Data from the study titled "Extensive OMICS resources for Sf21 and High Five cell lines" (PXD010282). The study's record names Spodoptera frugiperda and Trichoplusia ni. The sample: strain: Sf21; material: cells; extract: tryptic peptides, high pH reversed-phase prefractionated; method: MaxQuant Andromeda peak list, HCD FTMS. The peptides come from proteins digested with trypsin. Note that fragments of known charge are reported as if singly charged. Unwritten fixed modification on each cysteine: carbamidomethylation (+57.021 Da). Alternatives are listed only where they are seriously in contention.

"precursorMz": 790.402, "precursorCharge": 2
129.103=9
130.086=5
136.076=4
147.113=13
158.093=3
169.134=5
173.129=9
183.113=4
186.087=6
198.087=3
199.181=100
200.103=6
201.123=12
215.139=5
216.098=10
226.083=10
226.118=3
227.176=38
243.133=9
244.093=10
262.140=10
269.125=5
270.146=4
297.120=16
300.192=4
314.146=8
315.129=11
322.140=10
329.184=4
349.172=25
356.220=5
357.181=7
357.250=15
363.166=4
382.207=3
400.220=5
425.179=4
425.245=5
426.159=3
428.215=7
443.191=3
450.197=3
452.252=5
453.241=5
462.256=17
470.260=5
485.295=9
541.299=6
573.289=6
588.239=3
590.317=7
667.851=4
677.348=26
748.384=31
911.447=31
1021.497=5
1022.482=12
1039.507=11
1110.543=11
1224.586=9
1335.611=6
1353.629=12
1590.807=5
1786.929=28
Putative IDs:
  IIENAQYASQLSDK | 0.99
Chemical formula: C68H110N18O25 | Matched intensity: 83% | Cleavages seen: 12 of 13 | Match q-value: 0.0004 | Measured neutral mass: 1578.789 Da
What each peak is: y_1-H2O = 129.103, y_1-NH3 = 130.086, Y immonium = 136.076, y_1 = 147.113, int. NA-CO = 158.093, int. LS-CO = 173.129, int. LS-H2O = 183.113, int. NA = 186.087, int. SQ-H2O = 198.087, a_2 = 199.181, int. AQ = 200.103, int. LS = 201.123, int. IE-CO = 215.139, int. SQ = 216.098, int. EN-H2O = 226.083, b_2 = 227.176, int. IE = 243.133, int. EN = 244.093, y_2 = 262.140, int. ENA-H2O = 297.120, int. NAQ = 314.146, int. ENA = 315.129, int. YAS = 322.140, int. SQL = 329.184, y_3 = 349.172, b_3 = 356.220, int. AQY = 363.166, int. ASQL = 400.220, int. IENA = 428.215, int. ENAQ = 443.191, int. QYAS = 450.197, b_4-H2O = 452.252, y_4 = 462.256, b_4 = 470.260, b_5 = 541.299, y_5-NH3 = 573.289, y_5 = 590.317, y_6 = 677.348, y_7 = 748.384, y_8 = 911.447, y_9-H2O = 1021.497, y_9-NH3 = 1022.482, y_9 = 1039.507, y_10 = 1110.543, y_11 = 1224.586, y_12-H2O = 1335.611, y_12 = 1353.629